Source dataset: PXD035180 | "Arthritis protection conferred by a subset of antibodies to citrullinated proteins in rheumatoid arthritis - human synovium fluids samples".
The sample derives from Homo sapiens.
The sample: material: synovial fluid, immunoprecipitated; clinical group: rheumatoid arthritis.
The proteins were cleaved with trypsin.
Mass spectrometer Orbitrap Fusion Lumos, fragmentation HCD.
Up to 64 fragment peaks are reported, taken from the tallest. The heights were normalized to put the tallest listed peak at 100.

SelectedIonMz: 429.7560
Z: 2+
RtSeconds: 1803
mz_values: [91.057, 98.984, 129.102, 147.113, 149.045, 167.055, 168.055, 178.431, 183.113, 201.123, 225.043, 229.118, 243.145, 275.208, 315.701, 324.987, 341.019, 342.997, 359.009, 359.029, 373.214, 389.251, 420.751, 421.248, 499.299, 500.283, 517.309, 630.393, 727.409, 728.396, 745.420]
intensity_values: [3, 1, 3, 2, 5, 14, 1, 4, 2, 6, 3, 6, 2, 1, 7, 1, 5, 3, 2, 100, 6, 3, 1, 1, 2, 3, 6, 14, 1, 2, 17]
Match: LDIQNKK (0.99)
Modifications: none
Formula: C37H67N11O12
Matched intensity: 35%
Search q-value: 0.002
Source protein: Apolipoprotein B-100 (APOB, P04114)
Peptide ends: one end was not made by the enzyme
Peak identities: 745.420 -> y6+, 630.393 -> y5+, 315.701 -> y5++, 229.118 -> b2+, 517.309 -> y4+, 373.214 -> y6++, 201.123 -> a2+, 389.251 -> y3+, 129.102 -> y1-H2O+, 500.283 -> y4-NH3+, 499.299 -> y4-H2O+, 147.113 -> y1+, 728.396 -> y6-NH3+, 275.208 -> y2+, 420.751 -> parent-H2O++, 727.409 -> y6-H2O+